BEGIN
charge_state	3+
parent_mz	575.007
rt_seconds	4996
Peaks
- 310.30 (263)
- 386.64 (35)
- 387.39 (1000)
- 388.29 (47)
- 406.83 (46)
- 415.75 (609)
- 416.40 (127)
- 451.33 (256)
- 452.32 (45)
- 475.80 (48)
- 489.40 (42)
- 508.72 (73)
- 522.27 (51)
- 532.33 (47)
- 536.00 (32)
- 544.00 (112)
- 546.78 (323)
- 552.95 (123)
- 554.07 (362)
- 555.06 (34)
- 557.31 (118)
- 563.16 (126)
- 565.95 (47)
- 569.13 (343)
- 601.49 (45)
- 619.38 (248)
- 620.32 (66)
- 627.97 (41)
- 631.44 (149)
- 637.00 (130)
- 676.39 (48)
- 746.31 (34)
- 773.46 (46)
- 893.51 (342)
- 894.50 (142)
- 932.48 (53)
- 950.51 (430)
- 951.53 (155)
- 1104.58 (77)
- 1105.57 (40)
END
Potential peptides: {"(tmtpro)-QVVN(deam)FGPGPAK(tmtpro)": "98%"}
Modified residues: a TMTpro tag on the N-terminus, deamidation on N4 and a TMTpro tag on K11
Calculated monoisotopic mass: 1721.9962 Da
Bond coverage: 9 of 10
Neutral mass: 1721.999 Da
Order not shown by the fragments: Q1-V2
Fragment assignments: 451.33: y1, 522.27: y2, 619.38: y3, 310.30: y3++, 676.39: y4, 773.46: y5, 387.39: y5++, 415.75: y6++, 489.40: y7++, 546.78: y8++, 532.33: b2, 631.44: b3, 746.31: b4, 893.51: b5, 950.51: b6, 475.80: b6++, 1104.58: b8, 552.95: b8++, 637.00: b10++, 932.48: b6-H2O, 544.00: b8-H2O++, 627.97: b10-H2O++, 569.13: parent-H2O+++, 452.32: y1 isotope, 620.32: y3 isotope, 894.50: b5 isotope, 951.53: b6 isotope, 1105.57: b8 isotope

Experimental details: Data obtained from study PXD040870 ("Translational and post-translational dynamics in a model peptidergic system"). Sample species: Rattus norvegicus. Tissue lysed, trypsin digested, TMTpro 16-plex labelled and pooled; high pH reversed-phase fractionation (20 fractions) or TiO2/FeNTA phosphopeptide enrichment; nano-LC Orbitrap Fusion Lumos, SPS-MS3. The sample: strain: Sprague Dawley; material: supraoptic nucleus (neuronal cell bodies); group: treatments mixed within TMT plex: control and 48 h water deprivation; fraction: 12. Proteins were subjected to digestion with trypsin. The instrument was Orbitrap Fusion Lumos, and the fragmentation method was CID. The fragment scans are low resolution (about ±0.5 m/z).